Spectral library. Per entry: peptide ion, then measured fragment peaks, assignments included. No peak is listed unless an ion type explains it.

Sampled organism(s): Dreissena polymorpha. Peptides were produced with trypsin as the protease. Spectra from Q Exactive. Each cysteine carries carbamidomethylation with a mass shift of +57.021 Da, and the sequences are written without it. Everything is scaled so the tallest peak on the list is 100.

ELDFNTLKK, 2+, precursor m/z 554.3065
productMz:84.045 | RelativeIntensity:23 | assignment:Imm-E-H2O; productMz:84.081 | RelativeIntensity:53 | assignment:Imm-K-NH3; productMz:86.097 | RelativeIntensity:100 | assignment:Imm-L/I; productMz:87.056 | RelativeIntensity:5 | assignment:Imm-N; productMz:88.040 | RelativeIntensity:9 | assignment:Imm-D; productMz:102.055 | RelativeIntensity:18 | assignment:a1;
productMz:120.081 | RelativeIntensity:69 | assignment:Imm-F; productMz:129.102 | RelativeIntensity:88 | assignment:y1-H2O; productMz:130.086 | RelativeIntensity:25 | assignment:y1-NH3; productMz:147.113 | RelativeIntensity:36 | assignment:y1; productMz:198.087 | RelativeIntensity:6 | assignment:internal NT-H2O; productMz:201.124 | RelativeIntensity:10 | assignment:internal LD-CO;
productMz:215.139 | RelativeIntensity:84 | assignment:a2; productMz:216.099 | RelativeIntensity:9 | assignment:internal NT; productMz:225.123 | RelativeIntensity:25 | assignment:b2-H2O; productMz:229.118 | RelativeIntensity:5 | assignment:internal LD; productMz:235.108 | RelativeIntensity:12 | assignment:internal DF-CO; productMz:242.187 | RelativeIntensity:9 | assignment:internal LK;
productMz:243.134 | RelativeIntensity:7 | assignment:b2; productMz:257.197 | RelativeIntensity:6 | assignment:y2-H2O; productMz:262.119 | RelativeIntensity:5 | assignment:internal FN; productMz:263.103 | RelativeIntensity:6 | assignment:internal DF; productMz:275.207 | RelativeIntensity:24 | assignment:y2; productMz:340.150 | RelativeIntensity:12 | assignment:b3-H2O;
productMz:375.729 | RelativeIntensity:16 | assignment:y6++; productMz:388.292 | RelativeIntensity:8 | assignment:y3; productMz:433.242 | RelativeIntensity:7 | assignment:y7++; productMz:489.340 | RelativeIntensity:11 | assignment:y4; productMz:545.301 | RelativeIntensity:17 | assignment:precursor-H2O++; productMz:586.358 | RelativeIntensity:9 | assignment:y5-NH3;
productMz:603.385 | RelativeIntensity:22 | assignment:y5; productMz:750.451 | RelativeIntensity:24 | assignment:y6; productMz:848.445 | RelativeIntensity:5 | assignment:y7-NH3; productMz:865.478 | RelativeIntensity:48 | assignment:y7
P(correct): 0.99